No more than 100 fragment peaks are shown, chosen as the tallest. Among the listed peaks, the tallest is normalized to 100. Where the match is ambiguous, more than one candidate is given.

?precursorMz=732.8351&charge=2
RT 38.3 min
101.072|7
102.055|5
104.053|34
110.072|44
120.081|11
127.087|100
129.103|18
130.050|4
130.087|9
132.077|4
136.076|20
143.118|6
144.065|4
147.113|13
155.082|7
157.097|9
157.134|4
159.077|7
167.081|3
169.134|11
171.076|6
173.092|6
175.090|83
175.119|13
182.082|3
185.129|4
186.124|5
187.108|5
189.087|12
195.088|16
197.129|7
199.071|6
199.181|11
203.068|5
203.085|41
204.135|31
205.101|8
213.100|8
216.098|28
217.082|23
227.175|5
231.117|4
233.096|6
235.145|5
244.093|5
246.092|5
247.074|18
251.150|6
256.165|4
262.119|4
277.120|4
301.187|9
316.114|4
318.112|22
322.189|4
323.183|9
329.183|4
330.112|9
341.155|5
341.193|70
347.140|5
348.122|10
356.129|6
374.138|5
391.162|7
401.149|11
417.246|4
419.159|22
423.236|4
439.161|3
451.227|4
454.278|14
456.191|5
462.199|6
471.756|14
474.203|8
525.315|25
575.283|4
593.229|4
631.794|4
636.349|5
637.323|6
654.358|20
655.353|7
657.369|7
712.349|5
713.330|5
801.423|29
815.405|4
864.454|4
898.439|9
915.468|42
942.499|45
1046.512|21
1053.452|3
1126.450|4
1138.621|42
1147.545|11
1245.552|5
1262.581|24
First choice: AMDTMNFEALHGK (99%)
Elemental formula: C62H97N17O20S2 | Theoretical neutral mass: 1463.6537 Da | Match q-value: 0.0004 | Precursor neutral mass: 1463.656 Da | Order taken from the database: A1-M2
Fragment annotation: 102.055: Imm-E, 104.053: Imm-M, 110.072: Imm-H, 120.081: Imm-F, 129.103: y1-H2O, 130.087: y1-NH3, 147.113: y1, 157.134: int. AL-CO, 175.090: a2, 185.129: int. AL, 186.124: y2-H2O, 187.108: y2-NH3, 189.087: int. DT-CO, 195.088: int. HG, 199.071: int. DT-H2O, 203.085: b2, 204.135: y2, 205.101: int. TM-CO, 217.082: int. DT, 233.096: int. TM, 246.092: int. MN, 247.074: int. MD, 251.150: int. LH, 262.119: int. NF, 277.120: int. FE, 318.112: b3, 322.189: int. ALH, 323.183: y3-H2O, 330.112: int. MDT-H2O, 341.193: y3, 347.140: int. TMN, 348.122: int. MDT, 391.162: a4, 401.149: b4-H2O, 419.159: b4, 451.227: int. EALH, 454.278: y4, 462.199: int. NFEA, 525.315: y5, 631.794: y11++, 636.349: y6-H2O, 654.358: y6, 801.423: y7, 898.439: y8-NH3, 915.468: y8, 1046.512: y9, 1245.552: y11-NH3, 1262.581: y11

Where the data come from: The peptides result from digestion with trypsin. Fragmentation method: HCD.